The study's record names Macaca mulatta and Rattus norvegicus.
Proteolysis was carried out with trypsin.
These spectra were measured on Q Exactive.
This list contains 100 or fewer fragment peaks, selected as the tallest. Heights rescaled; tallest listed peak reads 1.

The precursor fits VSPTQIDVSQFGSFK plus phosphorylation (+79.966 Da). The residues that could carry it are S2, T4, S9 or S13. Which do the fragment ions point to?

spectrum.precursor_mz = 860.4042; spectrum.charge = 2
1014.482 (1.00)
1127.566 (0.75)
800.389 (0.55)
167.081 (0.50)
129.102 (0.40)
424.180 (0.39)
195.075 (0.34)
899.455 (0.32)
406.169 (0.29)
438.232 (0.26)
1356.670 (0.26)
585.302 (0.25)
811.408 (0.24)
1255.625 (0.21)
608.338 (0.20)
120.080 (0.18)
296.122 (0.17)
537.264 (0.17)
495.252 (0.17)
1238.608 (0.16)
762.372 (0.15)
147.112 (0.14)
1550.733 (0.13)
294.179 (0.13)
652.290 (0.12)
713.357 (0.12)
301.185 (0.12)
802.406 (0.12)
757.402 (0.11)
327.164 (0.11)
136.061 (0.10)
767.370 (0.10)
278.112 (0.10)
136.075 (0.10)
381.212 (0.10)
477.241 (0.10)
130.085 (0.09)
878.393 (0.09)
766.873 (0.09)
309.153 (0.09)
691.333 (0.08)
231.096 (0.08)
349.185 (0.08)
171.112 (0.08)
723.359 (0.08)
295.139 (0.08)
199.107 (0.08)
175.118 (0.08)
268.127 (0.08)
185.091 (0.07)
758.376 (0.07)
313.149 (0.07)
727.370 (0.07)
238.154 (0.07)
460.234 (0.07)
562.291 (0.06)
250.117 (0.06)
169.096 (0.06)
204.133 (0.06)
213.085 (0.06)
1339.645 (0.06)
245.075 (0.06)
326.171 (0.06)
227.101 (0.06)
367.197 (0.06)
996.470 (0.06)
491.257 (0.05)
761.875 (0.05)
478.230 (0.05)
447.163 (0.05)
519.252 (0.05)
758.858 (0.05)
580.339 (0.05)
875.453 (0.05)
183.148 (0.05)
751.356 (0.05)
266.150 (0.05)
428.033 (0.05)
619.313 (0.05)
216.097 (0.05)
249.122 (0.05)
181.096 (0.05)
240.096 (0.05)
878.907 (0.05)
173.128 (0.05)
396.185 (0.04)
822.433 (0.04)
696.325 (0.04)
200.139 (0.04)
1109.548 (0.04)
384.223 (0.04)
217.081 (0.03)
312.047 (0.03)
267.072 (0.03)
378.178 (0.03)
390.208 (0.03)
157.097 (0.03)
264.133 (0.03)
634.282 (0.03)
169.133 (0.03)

S2 accounts for b2 at 267.072, y13^2+ at 727.370 and y12 at 1356.670, which T4 cannot do. Putting the modification on S2 matches y7 at 800.389, y9 at 1014.482 and y10 at 1127.566; putting it on S9 does not. A modification at S2 accounts for y7 at 800.389, y9 at 1014.482 and y10 at 1127.566, whereas one at S13 does not. Position of the modification: S2. Written out: VS[Phospho]PTQIDVSQFGSFK.

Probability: 99%
Identified fragments:
immonium F	120.080
y1-18	129.102
y1-17	130.085
y1	147.112
b2-98	169.096
int PT-28	171.112
int PT-18	181.096
int PT	199.107
int SQ	216.097
b3-98	266.150
b2	267.072
y2	294.179
int PTQ-18	309.153
int PTQ	327.164
b4-98	367.197
y3	381.212
y4	438.232
b4-18	447.163
b5-98	495.252
y5	585.302
b6-98	608.338
y11-18^2+	619.313
y6-17	696.325
y6	713.357
b7-98	723.359
y13^2+	727.370
y14-98^2+	761.875
y7	800.389
parent-98^2+	811.408
b8-98	822.433
y8	899.455
y9-18	996.470
y9	1014.482
y10-18	1109.548
y10	1127.566
y11-17	1238.608
y11	1255.625
y12-17	1339.645
y12	1356.670